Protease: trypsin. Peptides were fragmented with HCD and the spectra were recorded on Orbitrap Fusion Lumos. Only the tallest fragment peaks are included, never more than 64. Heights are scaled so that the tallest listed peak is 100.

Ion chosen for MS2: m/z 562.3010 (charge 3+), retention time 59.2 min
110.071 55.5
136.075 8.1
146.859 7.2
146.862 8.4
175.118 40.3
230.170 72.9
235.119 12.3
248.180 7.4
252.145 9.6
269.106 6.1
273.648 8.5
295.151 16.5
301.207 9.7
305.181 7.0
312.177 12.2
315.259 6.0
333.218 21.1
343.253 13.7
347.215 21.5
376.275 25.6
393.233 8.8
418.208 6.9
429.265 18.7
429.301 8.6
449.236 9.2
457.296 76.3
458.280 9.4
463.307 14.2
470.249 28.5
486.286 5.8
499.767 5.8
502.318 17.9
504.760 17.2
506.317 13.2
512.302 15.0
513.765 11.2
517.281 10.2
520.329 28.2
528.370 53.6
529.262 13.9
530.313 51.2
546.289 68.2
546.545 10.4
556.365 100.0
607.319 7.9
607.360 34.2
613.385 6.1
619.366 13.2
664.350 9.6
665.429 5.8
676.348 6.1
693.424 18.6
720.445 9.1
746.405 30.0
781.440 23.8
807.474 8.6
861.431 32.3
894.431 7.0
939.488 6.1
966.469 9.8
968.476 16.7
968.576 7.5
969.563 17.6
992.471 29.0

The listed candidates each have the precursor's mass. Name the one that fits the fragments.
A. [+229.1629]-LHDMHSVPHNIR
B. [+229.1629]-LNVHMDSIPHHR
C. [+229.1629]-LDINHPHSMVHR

B, namely [+229.1629]-LNVHMDSIPHHR. Matched b and y ions by option: 2 for A, 16 for B and 4 for C.

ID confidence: high
Annotation: 556.365 b3+, 457.296 b2+, 230.170 intact tag, 546.289 y4+, 110.071 Imm-H, 528.370 a3+, 175.118 y1+, 861.431 y7+, 746.405 y6+, 992.471 y8+, 470.249 b6++, 347.215 b4++, 693.424 b4+, 504.760 b7-H2O++, 295.151 y2-NH3+, 529.262 y4-NH3+, 343.253 b1+, 235.119 internal PH, 312.177 y2+, 513.765 b7++, 449.236 y3+, 429.301 a2+, 273.648 y4++, 939.488 b6+, 269.106 internal HM, 315.259 a1+, 665.429 a4+